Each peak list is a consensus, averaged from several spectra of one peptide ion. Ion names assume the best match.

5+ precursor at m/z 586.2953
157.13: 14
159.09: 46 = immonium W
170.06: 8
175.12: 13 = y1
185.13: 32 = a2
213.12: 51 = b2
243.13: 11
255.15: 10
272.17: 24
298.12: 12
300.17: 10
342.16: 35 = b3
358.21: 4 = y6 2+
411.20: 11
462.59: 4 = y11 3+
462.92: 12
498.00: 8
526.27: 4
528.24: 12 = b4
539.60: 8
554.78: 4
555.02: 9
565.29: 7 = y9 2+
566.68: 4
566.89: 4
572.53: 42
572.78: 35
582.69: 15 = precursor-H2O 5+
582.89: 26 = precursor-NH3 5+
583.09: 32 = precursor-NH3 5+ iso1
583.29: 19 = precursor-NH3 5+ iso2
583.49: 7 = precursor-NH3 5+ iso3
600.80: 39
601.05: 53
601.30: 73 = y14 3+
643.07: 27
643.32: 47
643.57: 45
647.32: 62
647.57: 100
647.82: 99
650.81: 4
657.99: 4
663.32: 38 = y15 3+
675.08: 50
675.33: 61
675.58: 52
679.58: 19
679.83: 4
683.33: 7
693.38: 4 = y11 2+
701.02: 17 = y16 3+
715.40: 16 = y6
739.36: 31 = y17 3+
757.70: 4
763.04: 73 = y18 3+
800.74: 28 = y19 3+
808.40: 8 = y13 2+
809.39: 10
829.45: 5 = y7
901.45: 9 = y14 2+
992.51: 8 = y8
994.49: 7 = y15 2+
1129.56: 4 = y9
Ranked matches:
* A(fo)LEWLADIWWDDKKHYNPSLKDR, confident
PTMs: formylation on A1; Share of listed intensity explained: 41%; Backbone bonds with an ion: 15 of 22; Residues whose order the peaks leave open: A1-L2, P18-D22

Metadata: Note that fragmentation was by HCD.